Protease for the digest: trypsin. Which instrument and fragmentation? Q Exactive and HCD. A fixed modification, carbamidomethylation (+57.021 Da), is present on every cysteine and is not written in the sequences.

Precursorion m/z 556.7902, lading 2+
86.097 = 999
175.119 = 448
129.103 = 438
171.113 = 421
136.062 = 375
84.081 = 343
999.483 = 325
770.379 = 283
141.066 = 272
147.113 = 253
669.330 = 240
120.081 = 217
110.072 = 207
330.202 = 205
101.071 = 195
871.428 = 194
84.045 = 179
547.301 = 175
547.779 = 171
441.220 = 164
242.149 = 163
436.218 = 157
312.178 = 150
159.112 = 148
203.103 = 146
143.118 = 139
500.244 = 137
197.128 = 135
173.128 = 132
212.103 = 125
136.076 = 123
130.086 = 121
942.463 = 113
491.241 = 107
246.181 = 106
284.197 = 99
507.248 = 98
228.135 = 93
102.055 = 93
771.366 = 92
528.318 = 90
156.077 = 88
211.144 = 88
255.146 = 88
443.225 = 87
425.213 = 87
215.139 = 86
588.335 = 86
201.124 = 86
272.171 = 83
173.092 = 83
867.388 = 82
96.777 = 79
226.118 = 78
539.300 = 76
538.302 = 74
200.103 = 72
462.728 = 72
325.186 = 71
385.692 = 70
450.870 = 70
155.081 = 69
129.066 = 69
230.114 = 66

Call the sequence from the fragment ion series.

Precursor m/z 556.7902, charge 2+, neutral mass 1111.566 Da.

y-ion series, C-terminus onward, starting at 19.018 (water plus a proton):
y1 175.119: +156.101 = R
y2 312.178: +137.059 = H
y3 441.220: +129.042 = E
y5 669.330: +228.110 = possibly D + L/I, or E + V, or M + P
y6 770.379: +101.049 = T
y7 871.428: +101.049 = T
y8 942.463: +71.035 = A
y9 999.483: +57.020 = G
Beyond the last y ion, up to the whole peptide (MH+): 113.09 = L/I

Reading from the N-terminal end, the b series starts at a proton (1.007):
b2 171.113: +170.106 = possibly A + V, or G + L/I
b3 242.149: +71.036 = A

Sequence with mass gaps: LGATT[228.110]EHR. L is written for L/I.

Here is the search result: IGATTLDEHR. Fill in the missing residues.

LD accounts for the 228.110 gap (calc. 228.111).
Peptide mass: 1111.562 Da (calculated).

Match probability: 99%
Interpreted peaks:
- y1+, 175.119
- y2+, 312.178
- y3+, 441.220
- y5+, 669.330
- y6+, 770.379
- y6++, 385.692
- y7+, 871.428
- y7++, 436.218
- y8+, 942.463
- y9+, 999.483
- y9++, 500.244
- b2+, 171.113
- b3+, 242.149
- y8-H2O++, 462.728
- y9-H2O++, 491.241
- b4-H2O+, 325.186
- a2+, 143.118
- parent-H2O++, 547.779
- GA-CO internal, 101.071
- GA internal, 129.066
- AT-H2O internal, 155.081
- AT internal, 173.092
- TL-H2O internal, 197.128
- TT internal, 203.103
- GAT-H2O internal, 212.103
- TL internal, 215.139
- GAT internal, 230.114
- imm(E-H2O), 84.045
- imm(L/I), 86.097
- imm(E), 102.055
- imm(H), 110.072